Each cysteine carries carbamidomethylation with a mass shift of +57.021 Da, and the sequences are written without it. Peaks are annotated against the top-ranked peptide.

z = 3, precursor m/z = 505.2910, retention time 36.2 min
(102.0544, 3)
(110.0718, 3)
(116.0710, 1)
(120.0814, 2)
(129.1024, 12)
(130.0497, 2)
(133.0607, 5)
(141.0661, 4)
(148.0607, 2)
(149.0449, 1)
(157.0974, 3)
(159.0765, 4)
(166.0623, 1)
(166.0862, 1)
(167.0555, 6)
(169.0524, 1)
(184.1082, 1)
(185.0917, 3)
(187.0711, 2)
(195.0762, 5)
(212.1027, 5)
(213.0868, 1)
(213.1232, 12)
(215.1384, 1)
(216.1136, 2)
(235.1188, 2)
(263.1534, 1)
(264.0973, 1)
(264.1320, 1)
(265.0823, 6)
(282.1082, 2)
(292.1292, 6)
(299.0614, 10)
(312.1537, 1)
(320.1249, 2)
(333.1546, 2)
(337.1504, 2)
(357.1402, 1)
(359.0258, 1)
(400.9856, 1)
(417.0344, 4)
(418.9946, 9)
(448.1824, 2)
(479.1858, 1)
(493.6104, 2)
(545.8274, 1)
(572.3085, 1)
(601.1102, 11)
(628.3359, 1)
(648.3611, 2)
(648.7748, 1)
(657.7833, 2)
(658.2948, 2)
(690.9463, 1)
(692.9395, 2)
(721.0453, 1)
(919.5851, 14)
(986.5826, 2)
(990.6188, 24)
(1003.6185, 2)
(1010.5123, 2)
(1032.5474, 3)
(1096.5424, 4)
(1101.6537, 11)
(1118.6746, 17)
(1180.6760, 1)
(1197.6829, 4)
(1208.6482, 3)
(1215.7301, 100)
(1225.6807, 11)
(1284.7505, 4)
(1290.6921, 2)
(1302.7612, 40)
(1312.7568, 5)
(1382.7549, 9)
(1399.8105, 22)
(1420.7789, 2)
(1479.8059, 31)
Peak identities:
* 1215.73 = y(11)
* 1302.76 = y(12)
* 990.62 = y(9)
* 1399.81 = y(13)
* 1118.67 = y(10)
* 919.59 = y(8)
* 213.12 = y(2)
* 1101.65 = y(10)-NH3
* 212.10 = b(2)
* 195.08 = b(2)-NH3
* 1284.75 = y(12)-H2O
* 157.10 = int(PS-CO)
* 185.09 = int(PS)
* 282.11 = b(3)-NH3
* 184.11 = a(2)
* 116.07 = y(1)
Assignment: NPSPQAPARRLLPP
Confidence: firm
Modifications: none
Cleavages seen: 8 of 13
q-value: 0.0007
Source protein: ProSAAS (Pcsk1n, Q9QXV0)
Measured neutral mass: 1512.851 Da

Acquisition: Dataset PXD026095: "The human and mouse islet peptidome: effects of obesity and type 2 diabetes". Species listed for the study: Homo sapiens and Mus musculus. The spectra come from peptides that were not subjected to protease digestion. Note that the instrument was Q Exactive.